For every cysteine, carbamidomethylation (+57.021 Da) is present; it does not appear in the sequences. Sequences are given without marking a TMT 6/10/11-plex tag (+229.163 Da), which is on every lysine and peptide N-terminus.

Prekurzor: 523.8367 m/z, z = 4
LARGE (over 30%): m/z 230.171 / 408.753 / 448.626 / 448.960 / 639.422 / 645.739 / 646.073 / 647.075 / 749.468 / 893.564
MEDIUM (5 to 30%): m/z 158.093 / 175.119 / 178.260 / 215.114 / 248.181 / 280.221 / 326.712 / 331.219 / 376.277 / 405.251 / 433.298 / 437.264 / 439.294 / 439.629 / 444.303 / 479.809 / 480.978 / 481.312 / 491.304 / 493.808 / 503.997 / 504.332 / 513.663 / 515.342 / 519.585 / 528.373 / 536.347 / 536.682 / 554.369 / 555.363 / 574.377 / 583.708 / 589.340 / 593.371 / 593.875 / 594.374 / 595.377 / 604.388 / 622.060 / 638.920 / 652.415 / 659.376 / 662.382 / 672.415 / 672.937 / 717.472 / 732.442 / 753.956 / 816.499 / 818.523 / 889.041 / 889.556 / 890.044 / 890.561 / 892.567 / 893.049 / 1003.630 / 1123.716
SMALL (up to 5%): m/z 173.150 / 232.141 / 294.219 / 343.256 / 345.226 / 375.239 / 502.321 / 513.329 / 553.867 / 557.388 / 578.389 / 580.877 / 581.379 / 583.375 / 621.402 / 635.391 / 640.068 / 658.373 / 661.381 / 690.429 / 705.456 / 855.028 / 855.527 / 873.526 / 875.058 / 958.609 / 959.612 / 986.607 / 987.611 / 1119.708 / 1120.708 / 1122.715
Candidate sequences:
#1 KGGDGIKPPPIIGR | very high, 99%
Mods: only the fixed ones
Molecular formula: C87[13C]12H169N22[15N]3O23
Calculated monoisotopic mass: 2091.3137 Da
Matched intensity: 36%
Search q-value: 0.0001
Precursor neutral mass: 2091.318 Da
Residues whose order the peaks leave open: G2-D4, P10-I11
Labelled peaks:
448.960 → b7+++ M+1
230.171 → intact tag
749.468 → y7+
448.626 → b7+++
408.753 → b4++
652.415 → y6+
175.119 → y1+
638.920 → y10++
555.363 → y5+
437.264 → b5++
480.978 → b8+++
816.499 → b4+
326.712 → y6++
493.808 → b6++
158.093 → y1-NH3+
405.251 → int. PPPI
528.373 → int. GIK
519.585 → parent-NH3++++
732.442 → y7-NH3+
215.114 → y2-NH3+
375.239 → y7++
959.612 → b13++
987.611 → b6+ M+1
583.375 → b11+++
958.609 → a6+
294.219 → b1++
986.607 → b6+
232.141 → y2+
873.526 → b5+
553.867 → y8++
513.329 → b9+++
635.391 → y6-NH3+
345.226 → y3+

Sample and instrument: The origin of the sample is Cricetulus griseus. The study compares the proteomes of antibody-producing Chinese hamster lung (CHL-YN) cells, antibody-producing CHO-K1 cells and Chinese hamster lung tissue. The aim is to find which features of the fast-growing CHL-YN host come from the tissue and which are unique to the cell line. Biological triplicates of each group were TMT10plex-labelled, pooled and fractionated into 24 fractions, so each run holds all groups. Experimental condition: tmt channels: CHO-K1-IgG cells, CHL-YN-IgG cells, lung tissue (triplicates); fraction: 24. Digestion protease: trypsin. Measured on Orbitrap Fusion Lumos (HCD).